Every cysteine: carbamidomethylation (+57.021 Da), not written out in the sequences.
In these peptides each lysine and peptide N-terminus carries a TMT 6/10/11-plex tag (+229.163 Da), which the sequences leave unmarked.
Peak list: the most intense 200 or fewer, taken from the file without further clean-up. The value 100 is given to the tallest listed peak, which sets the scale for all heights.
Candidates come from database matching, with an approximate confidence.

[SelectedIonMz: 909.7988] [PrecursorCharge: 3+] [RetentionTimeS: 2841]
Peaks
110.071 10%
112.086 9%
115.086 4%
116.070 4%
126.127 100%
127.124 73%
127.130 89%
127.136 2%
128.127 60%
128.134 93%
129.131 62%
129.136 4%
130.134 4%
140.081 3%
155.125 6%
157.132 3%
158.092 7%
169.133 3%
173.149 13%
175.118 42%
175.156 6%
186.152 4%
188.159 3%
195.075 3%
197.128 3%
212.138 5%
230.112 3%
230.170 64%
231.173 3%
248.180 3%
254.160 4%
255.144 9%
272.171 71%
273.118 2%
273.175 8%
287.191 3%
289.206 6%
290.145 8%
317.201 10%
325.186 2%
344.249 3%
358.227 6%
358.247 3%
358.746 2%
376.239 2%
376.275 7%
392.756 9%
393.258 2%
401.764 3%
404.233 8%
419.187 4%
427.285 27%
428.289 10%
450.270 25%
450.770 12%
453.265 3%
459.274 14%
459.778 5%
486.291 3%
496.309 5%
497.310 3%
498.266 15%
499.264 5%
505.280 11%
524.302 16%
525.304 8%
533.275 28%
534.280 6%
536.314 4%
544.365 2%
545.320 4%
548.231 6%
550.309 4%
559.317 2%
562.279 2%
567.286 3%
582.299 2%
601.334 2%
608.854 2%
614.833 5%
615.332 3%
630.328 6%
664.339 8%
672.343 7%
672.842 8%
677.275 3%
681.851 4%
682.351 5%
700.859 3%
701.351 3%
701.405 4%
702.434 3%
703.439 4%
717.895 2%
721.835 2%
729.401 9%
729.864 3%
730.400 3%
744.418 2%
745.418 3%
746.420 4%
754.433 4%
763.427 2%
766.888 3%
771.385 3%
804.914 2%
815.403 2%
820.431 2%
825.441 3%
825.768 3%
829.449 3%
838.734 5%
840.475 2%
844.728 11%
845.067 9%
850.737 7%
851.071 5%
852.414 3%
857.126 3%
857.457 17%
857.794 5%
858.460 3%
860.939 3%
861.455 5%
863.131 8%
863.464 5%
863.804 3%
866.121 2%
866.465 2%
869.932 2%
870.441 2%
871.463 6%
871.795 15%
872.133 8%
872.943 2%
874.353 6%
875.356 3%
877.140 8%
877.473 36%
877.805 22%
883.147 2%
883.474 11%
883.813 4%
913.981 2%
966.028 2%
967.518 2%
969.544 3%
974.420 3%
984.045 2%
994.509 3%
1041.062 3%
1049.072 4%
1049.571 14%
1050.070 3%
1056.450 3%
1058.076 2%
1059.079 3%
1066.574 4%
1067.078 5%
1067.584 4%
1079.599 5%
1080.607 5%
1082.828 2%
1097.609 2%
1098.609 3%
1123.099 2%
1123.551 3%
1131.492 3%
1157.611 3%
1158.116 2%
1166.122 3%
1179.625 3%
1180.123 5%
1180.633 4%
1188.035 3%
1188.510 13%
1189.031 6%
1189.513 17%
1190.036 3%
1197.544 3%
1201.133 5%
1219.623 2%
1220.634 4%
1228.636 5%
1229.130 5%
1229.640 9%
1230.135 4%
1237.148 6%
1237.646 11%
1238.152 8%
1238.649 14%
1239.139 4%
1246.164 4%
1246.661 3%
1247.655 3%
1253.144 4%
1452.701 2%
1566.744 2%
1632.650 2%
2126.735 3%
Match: SSEPVQHEES[Phospho]IRKPSPEPR [toss-up, 50%] or SSEPVQHEESIRKPS[Phospho]PEPR [toss-up, 50%]
Localization is not certain.
Organism: Homo sapiens; Precursor neutral mass: 2726.375 Da
Labelled peaks for the leading candidate:
- 110.07: imm H
- 112.09: imm R-17
- 126.13: tag reporter
- 127.12: tag reporter
- 127.13: tag reporter
- 127.14: tag reporter
- 128.13: tag reporter
- 128.13: tag reporter
- 129.13: tag reporter
- 129.14: tag reporter
- 130.13: tag reporter
- 158.09: y1-17
- 175.12: y1
- 230.17: tag ion
- 231.17: tag ion 13C
- 254.16: y2-18
- 255.14: y2-17
- 272.17: y2
- 273.18: y2 13C
- 289.21: a1
- 317.20: b1
- 325.19: int PVQ
- 376.24: a2
- 404.23: b2
- 498.27: y4
- 505.28: a3
- 533.28: b3
- 534.28: b3 13C
- 562.28: b8(2+)
- 567.29: y5-18
- 630.33: b4
- 664.34: y6-18
- 682.35: y6
- 701.41: a5
- 729.40: b5
- 730.40: b5 13C
- 857.46: b6
- 858.46: b6 13C
- 877.14: precursor-98(3+)
- 994.51: b7
- 1049.07: y16-98(2+)
- 1066.57: b15-98(2+)
- 1067.08: b15-98(2+) 13C
- 1067.58: b15-98(2+) 13C2
- 1123.55: b8
- 1179.63: b17-98(2+)
- 1180.12: b17-98(2+) 13C
- 1180.63: b17-98(2+) 13C2

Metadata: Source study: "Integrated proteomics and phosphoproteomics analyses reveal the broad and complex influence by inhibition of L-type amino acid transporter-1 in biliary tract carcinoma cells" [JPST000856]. The sample was sourced from Homo sapiens. Recorded for this sample: strain: HuCCT1; material: biliary tract cancer cells; extract: IMAC phosphopeptide enrichment. The digestion used trypsin. Spectra were acquired on Q Exactive.